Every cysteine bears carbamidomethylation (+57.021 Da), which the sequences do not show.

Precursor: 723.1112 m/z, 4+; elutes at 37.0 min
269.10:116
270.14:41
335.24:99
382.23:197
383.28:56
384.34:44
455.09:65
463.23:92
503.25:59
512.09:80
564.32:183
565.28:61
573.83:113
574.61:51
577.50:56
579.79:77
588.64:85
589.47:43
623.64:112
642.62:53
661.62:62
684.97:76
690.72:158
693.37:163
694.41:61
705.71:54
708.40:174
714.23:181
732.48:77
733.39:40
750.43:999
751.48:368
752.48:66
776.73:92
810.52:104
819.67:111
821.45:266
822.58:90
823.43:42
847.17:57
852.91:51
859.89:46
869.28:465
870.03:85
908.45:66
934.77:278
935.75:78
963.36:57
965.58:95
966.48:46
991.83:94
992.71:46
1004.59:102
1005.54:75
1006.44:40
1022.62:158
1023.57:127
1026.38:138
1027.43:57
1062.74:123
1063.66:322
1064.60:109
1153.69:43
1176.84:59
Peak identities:
335.24: y3+
382.23: b5-H2O+
383.28: b5-H2O+ isotope
463.23: y4+
512.09: y11++
564.32: y5+
565.28: y5+ isotope
573.83: b12++
577.50: y12++
623.64: b18+++
690.72: b21+++
693.37: y6+
694.41: y6+ isotope
714.23: b22+++
732.48: y7-H2O+
750.43: y7+
751.48: y7+ isotope
810.52: b16-H2O++
819.67: b16++
821.45: y8+
822.58: y8+ isotope
869.28: b17++
908.45: y9+
934.77: b18++
965.58: y10+
966.48: y10+ isotope
991.83: b20++
1004.59: y11-H2O+
1022.62: y11+
1023.57: y11+ isotope
1153.69: y12+
Proposed peptide: ATIGGRPVHVASQDFTVMGGSAGETQSTK (probable)
Mods: none | Elemental formula: C121H197N37O43S | Share of listed intensity explained: 66% | Backbone bonds with an ion: 12 of 28 | Neutral mass: 2888.416 Da | Order not fixed by the main ion series: A1-S12, Q13-T16, S27-K29

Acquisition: The biological source of the sample is Cutibacterium granulosum DSM 20700. Peptides were produced with trypsin as the protease. Instrument used: Orbitrap Fusion Lumos. Fragmentation used: CID. Fragment m/z values are accurate only to about 0.5.